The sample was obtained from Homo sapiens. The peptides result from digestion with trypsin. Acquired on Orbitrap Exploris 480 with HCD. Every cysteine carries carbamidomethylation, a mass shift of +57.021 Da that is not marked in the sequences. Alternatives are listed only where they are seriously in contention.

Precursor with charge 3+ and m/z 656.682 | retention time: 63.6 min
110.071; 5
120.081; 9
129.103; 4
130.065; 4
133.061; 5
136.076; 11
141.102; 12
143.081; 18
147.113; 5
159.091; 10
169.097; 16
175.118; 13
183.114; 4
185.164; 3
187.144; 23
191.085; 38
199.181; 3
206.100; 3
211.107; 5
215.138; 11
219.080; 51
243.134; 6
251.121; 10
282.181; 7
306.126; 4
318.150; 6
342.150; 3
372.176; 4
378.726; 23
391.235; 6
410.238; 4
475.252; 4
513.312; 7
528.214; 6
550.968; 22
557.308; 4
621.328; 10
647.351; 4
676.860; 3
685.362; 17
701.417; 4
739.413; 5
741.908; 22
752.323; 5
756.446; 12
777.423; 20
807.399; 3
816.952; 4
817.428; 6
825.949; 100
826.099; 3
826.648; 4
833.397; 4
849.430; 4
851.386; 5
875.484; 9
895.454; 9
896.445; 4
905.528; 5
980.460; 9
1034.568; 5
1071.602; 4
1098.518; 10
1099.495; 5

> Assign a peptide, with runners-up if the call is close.
SMVPALQQELDSRPQLR
Probability correct: 99%

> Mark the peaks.
- 175.118: y1 +R
- 513.312: y4 +PQL
- 756.446: y6 +SR
- 378.726: y6++
- 557.308: y9++ +ELD
- 621.328: y10++ +Q
- 685.362: y11++ +Q
- 741.908: y12++ +L
- 777.423: y13++ +A
- 825.949: y14++ +P
- 550.968: y14+++
- 875.484: y15++ +V
- 219.080: b2 +SM
- 318.150: b3 +V
- 739.413: y6-NH3
- 816.952: y14-H2O++
- 817.428: y14-NH3++
- 191.085: a2
- 141.102: internal PA-CO
- 169.097: internal PA
- 215.138: internal EL-CO
- 243.134: internal EL
- 282.181: internal PAL
- 410.238: internal PALQ